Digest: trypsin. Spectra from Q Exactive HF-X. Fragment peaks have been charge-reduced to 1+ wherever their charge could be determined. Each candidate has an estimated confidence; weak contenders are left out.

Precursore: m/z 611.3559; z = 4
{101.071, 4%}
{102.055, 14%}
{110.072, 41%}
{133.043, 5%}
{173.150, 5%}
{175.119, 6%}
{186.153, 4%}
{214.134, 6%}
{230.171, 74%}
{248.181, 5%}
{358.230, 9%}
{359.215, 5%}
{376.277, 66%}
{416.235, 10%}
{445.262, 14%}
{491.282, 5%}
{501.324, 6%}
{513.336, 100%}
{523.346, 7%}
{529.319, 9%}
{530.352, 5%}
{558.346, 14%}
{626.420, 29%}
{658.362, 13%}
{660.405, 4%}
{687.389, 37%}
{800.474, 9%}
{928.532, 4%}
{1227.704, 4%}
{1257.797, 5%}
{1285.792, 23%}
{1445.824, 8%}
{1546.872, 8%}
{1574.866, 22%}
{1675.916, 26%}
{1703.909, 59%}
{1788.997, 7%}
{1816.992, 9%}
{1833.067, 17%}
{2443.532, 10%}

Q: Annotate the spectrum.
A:
101.071	immonium Q
102.055	immonium E
110.072	immonium H
133.043	immonium C(cam)
230.171	intact tag
358.230	b1
376.277	y1
445.262	b2
513.336	y2
530.352	a3
558.346	b3
626.420	y3
687.389	b4
800.474	b5
928.532	b6
1257.797	a7
1285.792	b7
1445.824	b8
1546.872	a9
1574.866	b9
1675.916	a10
1703.909	b10
1788.997	a11
1816.992	b11

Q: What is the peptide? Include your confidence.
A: [+229.1629]-QSLELQK[+229.1629]C[+57.0215]EEILHK[+229.1629] (high)

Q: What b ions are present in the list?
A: b1, b2, b3, b4, b5, b6, b7, b8, b9, b10 and b11.